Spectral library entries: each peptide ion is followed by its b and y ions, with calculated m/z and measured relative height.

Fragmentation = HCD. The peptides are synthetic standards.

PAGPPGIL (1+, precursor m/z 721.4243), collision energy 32
169.097 / 1 b2+
226.119 / 17 b3+
245.186 / 1 y2+
323.171 / 22 b4+
399.260 / 19 y4+
420.224 / 8 b5+
477.246 / 31 b6+
496.313 / 100 y5+
553.334 / 24 y6+
590.330 / 38 b7+
624.372 / 3 y7+

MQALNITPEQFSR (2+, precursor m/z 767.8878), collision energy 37
175.119 / 16 y1+
260.106 / 100 b2+
262.151 / 6 y2+
331.143 / 83 b3+
382.190 / 3 y6++
409.219 / 7 y3+
444.228 / 5 b4+
537.278 / 26 y4+
558.270 / 3 b5+
666.321 / 5 y5+
671.354 / 2 b6+
763.373 / 83 y6+
864.421 / 73 y7+
977.505 / 36 y8+
1091.548 / 65 y9+
1204.632 / 31 y10+
1275.669 / 41 y11+

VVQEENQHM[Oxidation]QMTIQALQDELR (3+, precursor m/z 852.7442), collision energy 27
175.119 / 11 y1+
199.144 / 27 b2+
288.203 / 8 y2+
327.203 / 19 b3+
387.211 / 3 y6++
417.246 / 11 y3+
456.245 / 8 b4+
486.759 / 8 y8++
532.273 / 14 y4+
543.301 / 5 y9++
585.288 / 5 b5+
620.275 / 16 b10++
659.345 / 8 y11++
660.331 / 32 y5+
685.795 / 11 b11++
699.331 / 3 b6+
736.319 / 11 b12++
773.415 / 43 y6+
844.452 / 100 y7+
856.890 / 5 b14++
865.422 / 5 y14++
892.409 / 14 b15++
929.451 / 5 y15++
972.511 / 70 y8+
986.472 / 14 y16++
1050.994 / 14 y17++
1085.595 / 27 y9+
1115.515 / 32 y18++
1179.544 / 35 y19++
1186.643 / 30 y10+
1229.078 / 5 y20++
1317.683 / 8 y11+
1370.583 / 8 b11+
1471.630 / 5 b12+